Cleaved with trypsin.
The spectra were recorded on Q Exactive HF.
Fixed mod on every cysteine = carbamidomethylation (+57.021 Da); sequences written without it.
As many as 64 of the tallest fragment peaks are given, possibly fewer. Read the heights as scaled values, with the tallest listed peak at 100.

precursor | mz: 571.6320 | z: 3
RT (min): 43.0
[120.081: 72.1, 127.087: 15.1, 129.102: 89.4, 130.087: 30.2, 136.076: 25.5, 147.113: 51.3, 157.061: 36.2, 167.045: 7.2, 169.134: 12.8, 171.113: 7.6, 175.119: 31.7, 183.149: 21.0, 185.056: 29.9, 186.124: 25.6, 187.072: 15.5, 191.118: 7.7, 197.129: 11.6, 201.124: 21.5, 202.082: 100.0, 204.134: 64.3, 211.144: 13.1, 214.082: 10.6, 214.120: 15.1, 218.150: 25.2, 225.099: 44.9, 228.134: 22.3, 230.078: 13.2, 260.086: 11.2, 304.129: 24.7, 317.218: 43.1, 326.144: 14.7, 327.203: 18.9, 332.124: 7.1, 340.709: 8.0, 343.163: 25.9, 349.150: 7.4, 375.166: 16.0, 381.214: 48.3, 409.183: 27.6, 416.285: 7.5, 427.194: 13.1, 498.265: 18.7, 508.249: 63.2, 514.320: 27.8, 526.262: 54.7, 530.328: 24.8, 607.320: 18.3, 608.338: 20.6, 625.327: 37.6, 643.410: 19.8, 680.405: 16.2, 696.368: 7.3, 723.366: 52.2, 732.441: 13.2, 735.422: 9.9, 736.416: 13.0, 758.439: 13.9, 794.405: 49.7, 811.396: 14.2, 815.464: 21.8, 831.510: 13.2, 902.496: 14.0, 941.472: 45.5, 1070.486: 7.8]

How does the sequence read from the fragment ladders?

The precursor sits at m/z 571.6320 with charge 3+, so the neutral mass is 1711.874 Da.

y series, read from the C-terminus, starting from water plus a proton (19.018):
y1 147.113: +128.095 = K
y2 204.134: +57.021 = G
y3 317.218: +113.084 = L/I
y4 416.285: +99.067 = V
y5 530.328: +114.043 = N
y6 643.410: +113.082 = L/I
y7 758.439: +115.029 = D
y8 815.464: +57.025 = G
y9 902.496: +87.032 = S
Between the last y ion and the whole peptide (MH+): 810.39 = an unassigned stretch

With a proton (1.007) as the starting point, the b ladder from the N-terminus reads:
b2 225.099: +224.092 = a mass that would fit H + S
b3 326.144: +101.045 = T
b4 427.194: +101.050 = T
b5 526.262: +99.068 = V
b6 625.327: +99.065 = V
b7 696.368: +71.041 = A
b8 811.396: +115.028 = D
b(n) 1070.486: +259.090 = a mass that would fit C(+57.02) + V, or M + Q

From these steps alone: <224.092>TTVVADSGDLNVLGK. Leu and Ile weigh the same, so both are written L.

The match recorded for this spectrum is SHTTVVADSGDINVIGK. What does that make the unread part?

Gap 224.092 -> SH (224.091)
The whole peptide comes to 1711.874 Da, against 1711.874 measured.

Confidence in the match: very strong
Marked peaks: 129.102 (y(1)-H2O) | 204.134 (y(2)) | 508.249 (b(5)-H2O) | 526.262 (b(5)) | 147.113 (y(1)) | 225.099 (b(2)) | 317.218 (y(3)) | 625.327 (b(6)) | 130.087 (y(1)-NH3) | 409.183 (b(4)-H2O) | 343.163 (internal DIN) | 186.124 (y(2)-H2O) | 530.328 (y(5)) | 815.464 (y(8)) | 643.410 (y(6)) | 327.203 (internal INV) | 498.265 (a(5)) | 607.320 (b(6)-H2O) | 326.144 (b(3)) | 811.396 (b(8)) | 902.496 (y(9)) | 758.439 (y(7)) | 427.194 (b(4)) | 260.086 (internal DSG) | 1070.486 (b(11)) | 416.285 (y(4)) | 696.368 (b(7))